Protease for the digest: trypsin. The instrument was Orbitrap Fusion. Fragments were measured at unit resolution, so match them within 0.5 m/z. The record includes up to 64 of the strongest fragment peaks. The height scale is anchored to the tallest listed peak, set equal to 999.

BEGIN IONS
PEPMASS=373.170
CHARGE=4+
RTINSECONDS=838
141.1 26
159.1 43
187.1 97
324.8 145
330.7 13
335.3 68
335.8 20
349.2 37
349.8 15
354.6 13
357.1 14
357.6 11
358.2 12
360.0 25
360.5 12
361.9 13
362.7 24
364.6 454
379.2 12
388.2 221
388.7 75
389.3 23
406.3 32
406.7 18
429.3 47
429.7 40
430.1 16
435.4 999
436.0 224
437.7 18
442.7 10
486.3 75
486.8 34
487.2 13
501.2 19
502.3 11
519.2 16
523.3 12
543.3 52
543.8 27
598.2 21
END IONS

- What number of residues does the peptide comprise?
  14 residues long.

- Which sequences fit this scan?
  GESMNPVDHPHGGR
Certainty: 0.99

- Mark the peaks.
  159.1 a2 | 187.1 b2 | 324.8 y9+++ | 349.2 b7-H2O++ | 388.2 y7++ | 435.4 y12+++ | 486.3 y9++ | 543.3 y10++ | 598.2 b6-H2O

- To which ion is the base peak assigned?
  The m/z 435.4 peak is y12+++, meaning the last 12 residues (SMNPVDHPHGGR), charge 3+.

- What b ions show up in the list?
  b2.

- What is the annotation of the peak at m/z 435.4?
  m/z 435.4: y12+++, the last 12 residues (SMNPVDHPHGGR), charge 3+.

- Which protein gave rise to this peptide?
  Large ribosomal subunit protein uL2 (rplB, B7GND7, Bifidobacterium longum), residues 223 to 236.